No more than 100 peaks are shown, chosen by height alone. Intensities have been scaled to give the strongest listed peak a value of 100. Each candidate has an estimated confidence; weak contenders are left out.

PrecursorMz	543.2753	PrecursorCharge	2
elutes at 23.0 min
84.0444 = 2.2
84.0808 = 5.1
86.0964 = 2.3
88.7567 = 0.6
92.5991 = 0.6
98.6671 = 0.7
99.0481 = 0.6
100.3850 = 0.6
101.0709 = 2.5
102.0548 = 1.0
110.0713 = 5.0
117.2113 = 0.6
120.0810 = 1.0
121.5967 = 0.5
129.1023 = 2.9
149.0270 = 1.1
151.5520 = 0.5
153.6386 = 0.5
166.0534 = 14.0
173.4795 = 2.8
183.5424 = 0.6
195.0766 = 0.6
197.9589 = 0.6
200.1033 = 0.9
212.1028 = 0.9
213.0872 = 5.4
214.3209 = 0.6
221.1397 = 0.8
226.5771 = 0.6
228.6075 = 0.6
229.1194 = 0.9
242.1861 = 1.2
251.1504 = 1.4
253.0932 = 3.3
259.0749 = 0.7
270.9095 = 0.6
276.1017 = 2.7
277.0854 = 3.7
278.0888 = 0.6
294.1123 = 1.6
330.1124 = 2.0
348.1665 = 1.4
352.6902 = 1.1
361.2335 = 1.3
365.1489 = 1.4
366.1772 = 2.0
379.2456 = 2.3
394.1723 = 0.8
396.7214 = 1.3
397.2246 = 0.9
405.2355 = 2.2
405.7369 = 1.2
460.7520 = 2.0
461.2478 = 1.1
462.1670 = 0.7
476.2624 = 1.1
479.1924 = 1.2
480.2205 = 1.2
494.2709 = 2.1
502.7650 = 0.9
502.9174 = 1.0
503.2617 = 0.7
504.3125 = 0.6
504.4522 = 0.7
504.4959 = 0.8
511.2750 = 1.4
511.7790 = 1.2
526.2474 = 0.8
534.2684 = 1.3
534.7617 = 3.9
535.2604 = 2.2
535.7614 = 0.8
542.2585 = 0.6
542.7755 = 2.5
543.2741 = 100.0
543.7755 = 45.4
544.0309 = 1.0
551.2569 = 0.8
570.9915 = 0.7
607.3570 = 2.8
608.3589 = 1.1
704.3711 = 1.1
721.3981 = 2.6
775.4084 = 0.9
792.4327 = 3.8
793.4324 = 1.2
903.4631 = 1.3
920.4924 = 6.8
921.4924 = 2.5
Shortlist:
1) KLHDINAQM[+15.9949] [almost certain]
Error: +2.3 ppm | Cleavages seen: 7 of 8 | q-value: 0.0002 | Organism: Homo sapiens | Precursor neutral mass: 1084.536 Da | Order not shown by the fragments: K1-L2
Identified fragments: 543.2741 precursor^2+; 543.7755 precursor^2+ 13C; 166.0534 y1; 920.4924 b8; 84.0808 immonium K-NH3; 110.0713 immonium H; 534.7617 precursor-NH3^2+; 792.4327 b7; 277.0854 y2-NH3; 253.0932 int HD; 607.3570 b5; 276.1017 y2-H2O; 721.3981 b6; 921.4924 b8 13C; 101.0709 immonium Q; 379.2456 b3; 86.0964 immonium L/I; 84.0444 immonium Q-NH3; 535.2604 precursor-NH3^2+ 13C; 494.2709 b4; 460.7520 b8^2+; 366.1772 int LHD; 294.1123 y2; 511.2750 precursor-CH4SO^2+; 365.1489 y3; 251.1504 int LH; 396.7214 b7^2+; 361.2335 b3-H2O; 903.4631 b8-NH3; 534.2684 precursor-H2O^2+; 479.1924 y4; 242.1861 b2; 793.4324 b7 13C; 480.2205 int HDIN; 511.7790 precursor-CH4SO^2+ 13C; 704.3711 b6-NH3; 352.6902 b6-NH3^2+; 476.2624 b4-H2O; 608.3589 b5 13C; 102.0548 y1-CH4SO; 200.1033 int AQ; 775.4084 b7-NH3; 397.2246 b7^2+ 13C; 229.1194 int DI; 535.7614 precursor-NH3^2+ 13C2; 462.1670 y4-NH3; 278.0888 y2-NH3 13C

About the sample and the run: Organism: Homo sapiens. Conditions of this sample: run type: fraction series; strain: SK-N-MC expressing HLA-A*02:01; material: cells; health: Ewing sarcoma; treatment: interferon gamma; dose: 100 IU/mL; time: 24 h; extract: HLA class I peptides (bb7.2 immunoprecipitation); fraction: 3. Prep note: protease digestion skipped. Acquisition: HCD on Orbitrap Fusion.